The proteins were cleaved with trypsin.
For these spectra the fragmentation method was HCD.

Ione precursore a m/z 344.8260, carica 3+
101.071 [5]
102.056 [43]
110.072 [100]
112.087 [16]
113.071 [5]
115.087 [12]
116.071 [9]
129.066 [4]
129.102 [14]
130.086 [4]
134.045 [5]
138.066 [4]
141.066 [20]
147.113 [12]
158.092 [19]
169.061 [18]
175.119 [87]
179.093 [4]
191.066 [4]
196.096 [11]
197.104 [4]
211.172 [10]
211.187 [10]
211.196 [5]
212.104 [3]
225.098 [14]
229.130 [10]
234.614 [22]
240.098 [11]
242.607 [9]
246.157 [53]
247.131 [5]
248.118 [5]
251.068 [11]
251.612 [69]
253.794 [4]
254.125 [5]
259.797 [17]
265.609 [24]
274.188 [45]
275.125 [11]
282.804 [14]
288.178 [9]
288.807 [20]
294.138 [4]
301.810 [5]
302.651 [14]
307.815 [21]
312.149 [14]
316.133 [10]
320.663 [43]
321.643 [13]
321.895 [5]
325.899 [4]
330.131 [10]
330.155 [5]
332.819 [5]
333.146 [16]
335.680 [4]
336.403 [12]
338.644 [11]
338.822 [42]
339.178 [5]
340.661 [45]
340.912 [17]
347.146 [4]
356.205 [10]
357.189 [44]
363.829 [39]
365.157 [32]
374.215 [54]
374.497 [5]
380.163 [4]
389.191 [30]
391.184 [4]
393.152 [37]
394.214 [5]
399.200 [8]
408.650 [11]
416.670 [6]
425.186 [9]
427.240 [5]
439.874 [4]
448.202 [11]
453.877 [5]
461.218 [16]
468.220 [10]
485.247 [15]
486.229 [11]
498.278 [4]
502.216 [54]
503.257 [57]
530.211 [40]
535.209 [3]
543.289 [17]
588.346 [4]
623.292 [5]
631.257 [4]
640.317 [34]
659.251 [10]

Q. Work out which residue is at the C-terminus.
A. Arginine, symbol R.

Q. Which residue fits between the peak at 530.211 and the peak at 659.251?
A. Difference 129.040, in line with glutamate (E) (residue mass 129.043).

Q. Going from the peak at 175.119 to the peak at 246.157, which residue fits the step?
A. The difference is 71.038, which corresponds to alanine (A), residue mass 71.037.

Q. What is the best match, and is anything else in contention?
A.
* [Gln->pyro-Glu]-QGSHHEQAR | 99%

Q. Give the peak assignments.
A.
  101.071 Q immonium
  102.056 E immonium
  110.072 H immonium
  112.087 R-NH3 immonium
  141.066 a2
  158.092 y1-NH3
  169.061 b2
  175.119 y1
  197.104 int(SH-CO)
  225.098 int(SH)
  229.130 y2-NH3
  246.157 y2
  247.131 int(HH-CO)
  259.797 y6^3
  265.609 b5^2
  275.125 int(HH)
  288.807 y7^3
  307.815 y8^3
  312.149 y5-NH3^2
  320.663 y5^2
  330.131 b6^2
  338.822 p-H2O^3
  356.205 y3-H2O
  357.189 y3-NH3
  365.157 a4
  374.215 y3
  389.191 y6^2
  393.152 b4
  461.218 y8^2
  485.247 y4-H2O
  486.229 y4-NH3
  502.216 a5
  503.257 y4
  530.211 b5
  623.292 y5-NH3
  631.257 a6
  640.317 y5
  659.251 b6